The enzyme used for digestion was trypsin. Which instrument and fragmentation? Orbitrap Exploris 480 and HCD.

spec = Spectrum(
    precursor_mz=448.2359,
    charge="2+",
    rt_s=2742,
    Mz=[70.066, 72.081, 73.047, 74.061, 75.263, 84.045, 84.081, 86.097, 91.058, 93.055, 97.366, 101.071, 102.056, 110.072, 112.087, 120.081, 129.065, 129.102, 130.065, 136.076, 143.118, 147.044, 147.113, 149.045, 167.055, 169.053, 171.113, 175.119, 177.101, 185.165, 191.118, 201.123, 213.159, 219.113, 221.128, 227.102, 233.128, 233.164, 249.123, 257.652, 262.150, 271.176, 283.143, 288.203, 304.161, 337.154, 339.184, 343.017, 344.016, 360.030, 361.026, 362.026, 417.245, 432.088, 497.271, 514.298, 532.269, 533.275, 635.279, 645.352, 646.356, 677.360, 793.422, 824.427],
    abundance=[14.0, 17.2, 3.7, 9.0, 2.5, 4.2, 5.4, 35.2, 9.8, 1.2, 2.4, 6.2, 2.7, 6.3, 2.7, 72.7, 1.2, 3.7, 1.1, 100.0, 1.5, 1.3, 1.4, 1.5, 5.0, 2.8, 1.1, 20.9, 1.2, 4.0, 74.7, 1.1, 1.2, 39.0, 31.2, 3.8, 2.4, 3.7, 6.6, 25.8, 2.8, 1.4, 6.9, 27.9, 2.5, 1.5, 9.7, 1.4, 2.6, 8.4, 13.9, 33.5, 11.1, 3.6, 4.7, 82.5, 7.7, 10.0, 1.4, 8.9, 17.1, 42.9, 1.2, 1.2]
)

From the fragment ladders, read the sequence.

The 2+ precursor at m/z 448.2359 corresponds to a neutral mass of 894.457 Da.

y series (read from the C-terminus; start 19.018, water plus a proton):
y1 175.119: +156.101 = R
y2 288.203: +113.084 = L/I
y3 417.245: +129.042 = E
y4 514.298: +97.053 = P
y5 677.360: +163.062 = Y
y6 824.427: +147.067 = F
From the end of the y ladder to the whole peptide (MH+): 71.04 = A

The sequence assigned to this spectrum is AFYPELR, and its computed mass is 894.460 Da. Note that the steps do not separate L from I.

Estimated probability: 0.99
Identified fragments:
mz,ion
70.066,P immonium
84.045,E-H2O immonium
86.097,L/I immonium
102.056,E immonium
112.087,R-NH3 immonium
120.081,F immonium
136.076,Y immonium
175.119,y1
191.118,a2
219.113,b2
227.102,internal PE
257.652,y4++
271.176,y2-NH3
288.203,y2
339.184,y5++
417.245,y3
497.271,y4-NH3
514.298,y4
677.360,y5
824.427,y6